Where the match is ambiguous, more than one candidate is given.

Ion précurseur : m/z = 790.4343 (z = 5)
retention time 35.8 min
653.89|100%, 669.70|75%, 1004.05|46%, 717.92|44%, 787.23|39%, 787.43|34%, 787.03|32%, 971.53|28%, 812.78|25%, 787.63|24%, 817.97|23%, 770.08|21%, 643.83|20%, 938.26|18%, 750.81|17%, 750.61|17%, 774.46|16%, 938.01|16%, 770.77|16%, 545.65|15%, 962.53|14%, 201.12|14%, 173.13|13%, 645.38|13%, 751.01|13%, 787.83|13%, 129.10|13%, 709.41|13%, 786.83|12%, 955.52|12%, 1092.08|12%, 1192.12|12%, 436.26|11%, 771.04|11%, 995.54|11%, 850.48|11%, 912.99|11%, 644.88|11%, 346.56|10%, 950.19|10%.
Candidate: VTSLEKNQTVADIIKDSVPSGMSIQPGDRVQLLRPR
Certainty: high
Formula: C169H291N51O55S | Monoisotopic mass: 3947.1262 Da | Mass error: +2.2 ppm | Bonds covered: 14 of 35 | Organism: Akkermansia muciniphila | Neutral mass: 3947.135 Da | Order not fixed by the main ion series: V1-T2, S3-V10, A11-D12, D16-V18, S20-G21, P26-D28, R29-R36
Peak identities:
653.89|100% <y11(2+)>, 669.70|75% <y18(3+)>, 1004.05|46% <y18(2+)>, 717.92|44% <y12(2+)>, 787.23|39% <parent-17(5+) iso1>, 787.43|34% <parent-17(5+) iso2>, 787.03|32% <parent-17(5+)>, 971.53|28% <b18(2+)>, 812.78|25% <y22(3+)>, 787.63|24% <parent-17(5+) iso3>, 817.97|23% <y14(2+)>, 770.08|21% <y21(3+)>, 643.83|20% <b12(2+)>, 938.26|18% <none>, 750.81|17% <none>, 750.61|17% <none>, 774.46|16% <y13(2+)>, 938.01|16% <none>, 770.77|16% <none>, 545.65|15% <y14(3+)>, 962.53|14% <b18-18(2+)>, 201.12|14% <b2>, 173.13|13% <a2>, 645.38|13% <y11-17(2+)>, 751.01|13% <none>, 787.83|13% <none>, 129.10|13% <none>, 709.41|13% <y12-17(2+)>, 786.83|12% <parent-18(5+)>, 955.52|12% <y17(2+)>, 1092.08|12% <b21(2+)>, 1192.12|12% <b23-18(2+)>, 436.26|11% <y11(3+)>, 771.04|11% <none>, 995.54|11% <y18-17(2+)>, 850.48|11% <y23(3+)>, 912.99|11% <b17-18(2+)>, 644.88|11% <y11-18(2+)>, 346.56|10% <y8(3+)>, 950.19|10% <y26(3+)>.

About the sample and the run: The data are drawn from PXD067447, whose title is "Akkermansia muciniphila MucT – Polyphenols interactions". In terms of species, the sample is from Akkermansia muciniphila ATCC BAA-835. Conditions of this sample: strain: MucT (ATCC BAA-835); material: cells; medium: basal medium; treatment: vehicle control; time: 12 h. The proteins underwent trypsin digestion. For these measurements the instrument was Orbitrap Exploris 480 and fragmentation was done by HCD.